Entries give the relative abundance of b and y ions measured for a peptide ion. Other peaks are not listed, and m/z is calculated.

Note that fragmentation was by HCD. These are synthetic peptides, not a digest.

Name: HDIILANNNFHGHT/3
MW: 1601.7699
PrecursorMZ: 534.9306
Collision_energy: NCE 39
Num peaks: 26
120.07 121 y1
226.11 25 y4++
253.09 999 b2
257.12 205 y2
296.68 15 b5++
299.64 29 y5++
314.15 320 y3
332.19 9 b6++
356.66 13 y6++
366.18 882 b3
413.68 8 y7++
446.24 17 b8++
451.20 233 y4
470.70 8 y8++
479.26 906 b4
592.35 298 b5
598.27 79 y5
663.38 140 b6
712.32 37 y6
777.43 42 b7
826.36 38 y7
891.47 12 b8
940.40 28 y8
1005.51 10 b9
1011.44 27 y9
1124.52 15 y10

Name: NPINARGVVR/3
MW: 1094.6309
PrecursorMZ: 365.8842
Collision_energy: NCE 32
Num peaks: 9
175.12 999 y1
212.10 36 b2
274.19 355 y2
293.69 67 y5++
329.21 291 y6++
386.23 720 y7++
430.28 191 y4
442.77 540 y8++
491.30 161 y9++

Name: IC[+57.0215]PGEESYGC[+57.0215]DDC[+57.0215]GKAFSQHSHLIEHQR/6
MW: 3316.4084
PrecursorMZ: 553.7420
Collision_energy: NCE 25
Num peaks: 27
175.12 39 y1
274.12 277 b2
303.18 35 y2
341.69 29 y5++
428.20 101 b4
440.24 111 y3
457.90 30 y11+++
466.76 72 y7++
506.92 42 y12+++
510.27 82 y8++
530.60 46 y13+++
557.24 162 b5
569.28 130 y4
578.80 92 y9++
592.31 101 y15+++
645.65 213 y16+++
682.36 137 y5
683.99 194 y17+++
686.28 173 b6
722.34 999 y18+++
759.88 124 y12++
773.31 175 b7
775.68 174 y19+++
794.69 700 y20+++
849.04 32 y21+++
887.96 30 y15++
932.51 36 y7

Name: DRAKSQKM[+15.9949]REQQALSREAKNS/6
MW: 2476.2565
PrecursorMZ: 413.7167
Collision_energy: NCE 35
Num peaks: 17
106.05 353 y1
220.09 226 y2
272.14 211 b2
279.65 98 b5++
321.17 89 b8+++
343.17 207 b3
343.68 265 b6++
352.69 227 y6++
396.20 999 y7++
407.73 158 b7++
411.22 171 y11+++
452.75 757 y8++
458.90 539 b11+++
471.27 366 b4
488.26 480 y9++
501.59 410 b12+++
525.27 114 b13+++

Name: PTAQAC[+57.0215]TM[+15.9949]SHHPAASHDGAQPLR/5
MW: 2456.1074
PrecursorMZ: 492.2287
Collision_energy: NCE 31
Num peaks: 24
175.12 219 y1
193.13 74 y3++
199.11 184 b2
270.14 69 b3
385.26 859 y3
398.20 567 b4
407.21 176 y12+++
447.23 197 y8++
469.24 326 b5
490.75 72 y9++
513.31 134 y4
526.27 73 y10++
527.59 145 y15+++
561.79 208 y11++
576.61 293 y16+++
584.35 112 y5
610.31 999 y12++
625.26 80 b18+++
641.37 330 y6
663.63 89 y18+++
678.84 196 y13++
687.31 172 y19+++
756.40 338 y7
790.89 81 y15++

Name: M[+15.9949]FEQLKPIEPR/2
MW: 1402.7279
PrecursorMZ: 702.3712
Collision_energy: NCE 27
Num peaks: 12
175.12 69 y1
272.17 999 y2
295.11 181 b2
401.21 88 y3
424.15 145 b3
552.21 169 b4
611.35 857 y5
665.30 153 b5
739.45 292 y6
852.53 93 y7
980.59 52 y8
1132.57 103 b9